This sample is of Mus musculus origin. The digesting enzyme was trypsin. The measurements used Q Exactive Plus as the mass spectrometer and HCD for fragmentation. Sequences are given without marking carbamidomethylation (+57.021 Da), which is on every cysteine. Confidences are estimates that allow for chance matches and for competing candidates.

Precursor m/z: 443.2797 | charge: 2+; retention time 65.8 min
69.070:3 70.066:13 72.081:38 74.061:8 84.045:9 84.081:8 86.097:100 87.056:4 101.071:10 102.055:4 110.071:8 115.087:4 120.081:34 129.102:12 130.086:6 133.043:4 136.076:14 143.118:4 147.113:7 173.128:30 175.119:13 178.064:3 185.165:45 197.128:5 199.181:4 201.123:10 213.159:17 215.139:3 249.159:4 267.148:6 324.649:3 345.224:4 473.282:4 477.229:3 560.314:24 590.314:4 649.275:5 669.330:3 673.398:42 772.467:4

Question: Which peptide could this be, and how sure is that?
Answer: LVISQGLR, firm, 99%

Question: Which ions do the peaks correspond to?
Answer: 86.097 = L/I immonium; 185.165 = a2+; 673.398 = y6+; 72.081 = V immonium; 173.128 = internal-IS-CO; 560.314 = y5+; 213.159 = b2+; 175.119 = y1+; 101.071 = Q immonium; 201.123 = internal-IS; 84.045 = Q-NH3 immonium; 473.282 = y4+; 772.467 = y7+; 345.224 = y3+